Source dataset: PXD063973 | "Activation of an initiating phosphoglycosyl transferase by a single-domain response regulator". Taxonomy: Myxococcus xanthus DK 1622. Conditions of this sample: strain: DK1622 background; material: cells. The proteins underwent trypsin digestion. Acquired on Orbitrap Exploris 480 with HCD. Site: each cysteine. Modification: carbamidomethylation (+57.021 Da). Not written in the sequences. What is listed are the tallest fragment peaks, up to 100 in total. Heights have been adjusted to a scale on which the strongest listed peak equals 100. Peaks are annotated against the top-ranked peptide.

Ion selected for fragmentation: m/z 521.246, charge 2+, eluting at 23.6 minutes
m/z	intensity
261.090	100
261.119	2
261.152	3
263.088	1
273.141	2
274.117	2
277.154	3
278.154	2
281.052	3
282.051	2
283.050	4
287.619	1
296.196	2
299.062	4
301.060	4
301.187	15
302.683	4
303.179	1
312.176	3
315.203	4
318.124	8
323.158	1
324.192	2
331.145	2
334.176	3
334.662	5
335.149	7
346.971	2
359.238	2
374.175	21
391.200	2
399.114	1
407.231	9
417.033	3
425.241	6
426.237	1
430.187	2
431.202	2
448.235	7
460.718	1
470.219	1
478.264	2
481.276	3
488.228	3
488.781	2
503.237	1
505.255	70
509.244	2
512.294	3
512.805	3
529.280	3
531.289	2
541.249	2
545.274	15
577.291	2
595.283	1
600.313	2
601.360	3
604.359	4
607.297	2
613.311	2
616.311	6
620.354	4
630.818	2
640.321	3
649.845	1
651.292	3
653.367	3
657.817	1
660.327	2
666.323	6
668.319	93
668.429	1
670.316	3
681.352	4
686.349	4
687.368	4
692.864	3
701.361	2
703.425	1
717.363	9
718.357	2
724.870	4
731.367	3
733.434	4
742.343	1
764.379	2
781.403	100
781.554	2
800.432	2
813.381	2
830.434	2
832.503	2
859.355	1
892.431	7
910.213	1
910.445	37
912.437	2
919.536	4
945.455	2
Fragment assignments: y2 +CR = 335.149, y3 +L = 448.235, y4 +G = 505.255, y5 +Y = 668.319, y5^2 = 334.662, y6 +L = 781.403, y7 +E = 910.445, b2 +ME = 261.090, b3 +L = 374.175, y2-NH3 = 318.124, y4-NH3 = 488.228, y5-NH3 = 651.292, y6-NH3 = 764.379, y7-H2O = 892.431, int(LY) = 277.154, int(GLC) = 331.145, int(LYG) = 334.176
Rank 1: MELYGLCR
Probability correct: 99%
Share of listed intensity explained: 66%; Species: Myxococcus xanthus